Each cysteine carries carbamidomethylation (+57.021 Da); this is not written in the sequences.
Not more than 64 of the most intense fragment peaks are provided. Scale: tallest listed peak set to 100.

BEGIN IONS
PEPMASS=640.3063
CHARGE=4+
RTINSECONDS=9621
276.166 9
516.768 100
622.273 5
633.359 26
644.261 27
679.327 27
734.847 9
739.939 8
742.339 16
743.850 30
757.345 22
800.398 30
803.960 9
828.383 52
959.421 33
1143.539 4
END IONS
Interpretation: ERNDELAMLETLDTGKSYSETR
Match confidence: fairly high
Could also be: none
PTMs: none; Molecular formula: C105H172N30O42S; Monoisotopic mass: 2557.1966 Da; From protein: Betaine aldehyde dehydrogenase (betB, Q88CW7); Species: Pseudomonas putida
Fragment assignments:
y2 276.17
b5 644.26
y12(2+) 679.33
y13-H2O(2+) 734.85
y6 742.34
y13(2+) 743.85
b6 757.35
y14(2+) 800.40
b7 828.38
b8 959.42
y10 1143.54

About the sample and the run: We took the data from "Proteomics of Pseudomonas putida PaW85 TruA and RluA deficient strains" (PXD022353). The sample was obtained from Pseudomonas putida KT2440. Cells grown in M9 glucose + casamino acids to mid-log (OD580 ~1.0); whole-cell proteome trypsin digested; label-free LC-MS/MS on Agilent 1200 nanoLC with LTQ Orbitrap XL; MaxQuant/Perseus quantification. Conditions of this sample: strain: PaW85 (KT2440 isogenic); material: whole cells; genotype: wild type; medium: M9 glucose + casamino acids; time: mid-log phase. Digestion of the proteins employed trypsin. MS/MS acquired on LTQ Orbitrap XL.